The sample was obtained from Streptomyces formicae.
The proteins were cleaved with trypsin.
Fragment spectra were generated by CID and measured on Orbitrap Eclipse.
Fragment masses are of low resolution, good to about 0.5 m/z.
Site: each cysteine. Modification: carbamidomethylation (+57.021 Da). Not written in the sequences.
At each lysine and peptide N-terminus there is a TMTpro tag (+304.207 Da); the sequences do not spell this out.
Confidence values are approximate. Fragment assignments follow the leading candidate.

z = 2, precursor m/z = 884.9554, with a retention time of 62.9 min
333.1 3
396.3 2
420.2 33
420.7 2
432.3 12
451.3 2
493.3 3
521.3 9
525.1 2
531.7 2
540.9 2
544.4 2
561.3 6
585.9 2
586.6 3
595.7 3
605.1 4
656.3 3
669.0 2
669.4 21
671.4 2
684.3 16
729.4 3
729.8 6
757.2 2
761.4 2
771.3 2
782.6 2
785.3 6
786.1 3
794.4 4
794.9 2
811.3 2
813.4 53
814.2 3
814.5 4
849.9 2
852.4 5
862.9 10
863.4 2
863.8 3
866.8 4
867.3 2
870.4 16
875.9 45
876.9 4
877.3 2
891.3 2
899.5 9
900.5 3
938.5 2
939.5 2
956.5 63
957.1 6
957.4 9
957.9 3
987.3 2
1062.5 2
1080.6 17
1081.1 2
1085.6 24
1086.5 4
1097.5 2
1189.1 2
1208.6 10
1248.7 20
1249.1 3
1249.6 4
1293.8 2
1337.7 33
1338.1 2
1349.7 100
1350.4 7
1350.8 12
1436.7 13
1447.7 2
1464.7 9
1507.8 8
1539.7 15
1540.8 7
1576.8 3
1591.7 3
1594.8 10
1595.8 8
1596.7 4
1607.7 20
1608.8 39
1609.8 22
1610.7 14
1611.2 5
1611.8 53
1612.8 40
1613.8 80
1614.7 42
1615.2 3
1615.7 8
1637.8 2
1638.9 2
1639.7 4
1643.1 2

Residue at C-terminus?
Arginine (R)

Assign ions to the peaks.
{"333.1": "y3 +ASR", "432.3": "y4 +V", "561.3": "y5 +E", "899.5": "y8 +PLQ", "956.5": "y9 +G", "1085.6": "y10 +E", "1248.7": "y11 +Y", "1349.7": "y12 +T", "420.2": "b1 +D", "521.3": "b2 +T", "684.3": "b3 +Y", "813.4": "b4 +E", "870.4": "b5 +G", "1080.6": "b7 +PL", "1208.6": "b8 +Q", "1337.7": "b9 +E", "1436.7": "b10 +V", "1507.8": "b11 +A", "1594.8": "b12 +S", "671.4": "y6-H2O", "938.5": "y9-H2O", "852.4": "b5-H2O", "1576.8": "b12-H2O", "493.3": "a2", "656.3": "a3", "875.9": "p-H2O^2+", "814.2": "b4 iso1", "900.5": "y8 iso1", "1086.5": "y10 iso1", "1595.8": "b12 iso1"}

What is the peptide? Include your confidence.
DTYEGPLQEVASR
Match confidence: secure
Alternatives: n/a

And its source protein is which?
L-fuco-beta-pyranose dehydrogenase (KY5_3860c, A0A291QBD4), residues 190 to 202.

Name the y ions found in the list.
y3, y4, y5, y8, y9, y10, y11 and y12.

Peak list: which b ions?
b1, b2, b3, b4, b5, b7, b8, b9, b10, b11 and b12.

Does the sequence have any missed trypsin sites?
Zero.